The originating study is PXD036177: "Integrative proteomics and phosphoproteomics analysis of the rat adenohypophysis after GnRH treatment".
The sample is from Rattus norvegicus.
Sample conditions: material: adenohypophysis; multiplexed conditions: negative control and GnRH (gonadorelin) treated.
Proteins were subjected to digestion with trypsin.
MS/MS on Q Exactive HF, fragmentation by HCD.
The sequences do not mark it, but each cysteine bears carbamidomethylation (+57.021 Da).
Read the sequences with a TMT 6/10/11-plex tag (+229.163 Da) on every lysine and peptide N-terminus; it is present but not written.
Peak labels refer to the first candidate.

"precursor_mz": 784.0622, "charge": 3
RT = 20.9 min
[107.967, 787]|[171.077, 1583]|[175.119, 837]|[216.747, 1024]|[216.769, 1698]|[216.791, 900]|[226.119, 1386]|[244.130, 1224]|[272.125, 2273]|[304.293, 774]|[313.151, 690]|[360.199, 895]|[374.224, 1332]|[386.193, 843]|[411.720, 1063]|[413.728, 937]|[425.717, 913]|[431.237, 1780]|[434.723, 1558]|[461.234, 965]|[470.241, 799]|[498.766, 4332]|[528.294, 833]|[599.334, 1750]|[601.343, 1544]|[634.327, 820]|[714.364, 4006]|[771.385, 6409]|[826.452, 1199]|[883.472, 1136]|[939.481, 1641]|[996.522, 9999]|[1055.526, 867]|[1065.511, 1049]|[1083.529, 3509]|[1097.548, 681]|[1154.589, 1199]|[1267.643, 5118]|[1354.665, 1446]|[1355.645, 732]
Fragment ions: 175.119 y1 +R, 360.199 y3 +GQ, 431.237 y4 +A, 601.343 y6 +GI, 826.452 y8 +PQ, 413.728 y8++, 883.472 y9 +G, 996.522 y10 +P[Oxidation], 498.766 y10++, 1154.589 y12 +GT, 1267.643 y13 +P[Oxidation], 634.327 y13++, 374.224 b2 +GS, 528.294 b4 +PG, 599.334 b5 +A, 714.364 b6 +D, 771.385 b7 +G, 939.481 b9 +PA, 1083.529 b11 +GS, 1354.665 b14 +P[Oxidation]GT, 1065.511 b11-H2O, 1055.526 a11, 171.077 P[Oxidation]G internal, 226.119 PQ internal, 272.125 P[Oxidation]GT internal, 313.151 SPGA internal
Sequence: GSPGADGPAGSP[Oxidation]GTP[Oxidation]GPQGIAGQR [probable]
Modified residues: oxidation on P12 and oxidation on P15 | Theoretical neutral mass: 2349.1512 Da | Precursor mass error: +5.8 ppm | Matched intensity: 81% | Source protein: Collagen alpha-1(I) chain (Col1a1, P02454) | Location: 924-947 | Taxon: Rattus norvegicus | Stretches of unproven order: G1-S2, P3-G4, P8-A9, G10-S11, G13-T14, P17-Q18, G19-I20, G22-Q23